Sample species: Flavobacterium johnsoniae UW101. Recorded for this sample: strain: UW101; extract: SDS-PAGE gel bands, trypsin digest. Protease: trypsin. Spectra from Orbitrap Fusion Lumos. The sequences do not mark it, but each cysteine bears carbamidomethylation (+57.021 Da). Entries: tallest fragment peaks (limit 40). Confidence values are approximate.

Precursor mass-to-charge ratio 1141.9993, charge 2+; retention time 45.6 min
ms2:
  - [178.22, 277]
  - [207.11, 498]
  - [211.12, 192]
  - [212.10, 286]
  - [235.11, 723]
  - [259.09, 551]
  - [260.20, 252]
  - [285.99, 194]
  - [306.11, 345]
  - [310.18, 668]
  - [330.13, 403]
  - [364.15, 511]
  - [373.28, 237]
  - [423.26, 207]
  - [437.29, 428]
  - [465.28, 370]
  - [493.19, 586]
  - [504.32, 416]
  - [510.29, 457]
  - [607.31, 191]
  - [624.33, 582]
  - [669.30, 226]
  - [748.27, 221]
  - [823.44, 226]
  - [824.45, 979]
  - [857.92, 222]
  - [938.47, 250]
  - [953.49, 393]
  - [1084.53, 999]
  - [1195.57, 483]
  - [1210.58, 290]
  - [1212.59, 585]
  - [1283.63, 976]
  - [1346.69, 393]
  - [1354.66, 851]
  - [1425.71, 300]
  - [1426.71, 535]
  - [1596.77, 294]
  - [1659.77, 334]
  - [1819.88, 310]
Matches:
- YAEEMSM[+15.9949]AAAQMESLNSLYK (98%)
Formula: C96H151N23O35S3
Monoisotopic mass: 2281.9905 Da
Error: -2.8 ppm
Bond coverage: 15 of 19
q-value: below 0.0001
From protein: GldL (gldL, A5FIS9)
Location: 144-163
Taxon: Flavobacterium johnsoniae
Peak annotations:
  310.18 y2 +YK
  423.26 y3 +L
  510.29 y4 +S
  624.33 y5 +N
  824.45 y7 +SL
  953.49 y8 +E
  1084.53 y9 +M
  1212.59 y10 +Q
  1283.63 y11 +A
  1354.66 y12 +A
  1425.71 y13 +A
  1659.77 y15 +SM[+15.9949]
  235.11 b2 +YA
  364.15 b3 +E
  493.19 b4 +E
  607.31 y5-NH3
  1195.57 y10-NH3
  207.11 a2
  259.09 internal EE
  306.11 internal SM[+15.9949]A
  330.13 internal AEE